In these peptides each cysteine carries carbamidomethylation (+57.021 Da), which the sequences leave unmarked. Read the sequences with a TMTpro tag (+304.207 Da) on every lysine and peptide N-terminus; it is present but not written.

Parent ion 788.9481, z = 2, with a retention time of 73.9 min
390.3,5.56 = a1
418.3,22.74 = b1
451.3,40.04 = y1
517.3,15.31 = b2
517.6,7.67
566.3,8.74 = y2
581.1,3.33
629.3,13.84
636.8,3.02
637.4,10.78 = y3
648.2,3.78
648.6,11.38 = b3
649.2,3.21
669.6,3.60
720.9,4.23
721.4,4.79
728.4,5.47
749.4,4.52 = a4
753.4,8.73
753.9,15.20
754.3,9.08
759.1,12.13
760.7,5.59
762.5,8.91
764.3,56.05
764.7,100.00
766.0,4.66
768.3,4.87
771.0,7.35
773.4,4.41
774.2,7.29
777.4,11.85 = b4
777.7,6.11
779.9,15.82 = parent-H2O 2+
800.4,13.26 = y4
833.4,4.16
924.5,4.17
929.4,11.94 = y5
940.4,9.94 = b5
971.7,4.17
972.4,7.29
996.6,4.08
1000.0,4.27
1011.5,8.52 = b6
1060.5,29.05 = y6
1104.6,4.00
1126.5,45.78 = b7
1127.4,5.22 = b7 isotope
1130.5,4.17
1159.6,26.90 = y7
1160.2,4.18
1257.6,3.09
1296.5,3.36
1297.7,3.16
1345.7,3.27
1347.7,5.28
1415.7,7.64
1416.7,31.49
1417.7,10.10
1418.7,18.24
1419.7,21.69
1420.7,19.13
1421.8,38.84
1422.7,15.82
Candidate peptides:
1. LVMEYADK (very strong, 99%)
Precursor mass error: -0.7 ppm
Explained intensity: 36%
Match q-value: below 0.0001
Protein match: 2-isopropylmalate synthase (leuA, A0ABY3WQZ7)
Organism: Streptomyces formicae

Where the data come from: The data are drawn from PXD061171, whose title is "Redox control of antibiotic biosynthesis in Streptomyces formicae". The biological source of the sample is Streptomyces formicae. Sample conditions: material: whole-cell biomass; medium: SFM agar; time: 5 days growth. Digest: trypsin. Fragment spectra were generated by CID and measured on Orbitrap Eclipse. Fragment masses are of low resolution, good to about 0.5 m/z.